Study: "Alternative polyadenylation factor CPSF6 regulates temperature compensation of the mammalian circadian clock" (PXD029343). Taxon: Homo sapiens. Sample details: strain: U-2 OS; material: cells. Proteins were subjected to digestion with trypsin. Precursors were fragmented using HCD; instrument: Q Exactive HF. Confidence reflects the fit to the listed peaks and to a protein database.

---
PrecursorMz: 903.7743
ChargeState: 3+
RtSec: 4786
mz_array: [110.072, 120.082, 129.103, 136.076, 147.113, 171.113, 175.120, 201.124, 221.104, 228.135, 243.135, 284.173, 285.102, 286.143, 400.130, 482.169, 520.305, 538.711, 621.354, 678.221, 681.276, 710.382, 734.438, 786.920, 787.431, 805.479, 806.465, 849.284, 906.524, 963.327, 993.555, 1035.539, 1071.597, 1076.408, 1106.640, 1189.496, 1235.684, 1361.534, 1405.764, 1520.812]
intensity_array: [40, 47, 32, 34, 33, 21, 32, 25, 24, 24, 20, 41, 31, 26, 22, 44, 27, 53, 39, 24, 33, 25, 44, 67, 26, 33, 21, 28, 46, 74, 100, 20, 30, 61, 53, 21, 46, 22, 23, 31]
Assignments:
147.113	y1
284.173	y2
520.305	y4
621.354	y5
734.438	y6
805.479	y7
906.524	y8
993.555	y9
1106.640	y10
1235.684	y11
1405.764	y13
1520.812	y14
285.102	b2
400.130	b3
678.221	b5
849.284	b7
963.327	b8
482.169	b8^2+
1076.408	b9
538.711	b9^2+
1189.496	b10
1361.534	b12
681.276	b12^2+
129.103	y1-18
221.104	b2-64
171.113	int GL
201.124	int LS
228.135	int NL
243.135	int LE
286.143	int LDG
110.072	imm H
136.076	imm Y
Sequences that fit:
1. M[Oxidation]HDYDGNNLLDGLELSTAITHVHK: 99%
Elemental formula: C116H181N33O40S; Calculated monoisotopic mass: 2708.2864 Da; Precursor mass error: +5.4 ppm; Bonds covered: 19 of 23; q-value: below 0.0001; Protein match: Multiple coagulation factor deficiency protein 2 (MCFD2, Q8NI22); Residues: 79-102; Protein's organism: Homo sapiens; Neutral mass: 2708.301 Da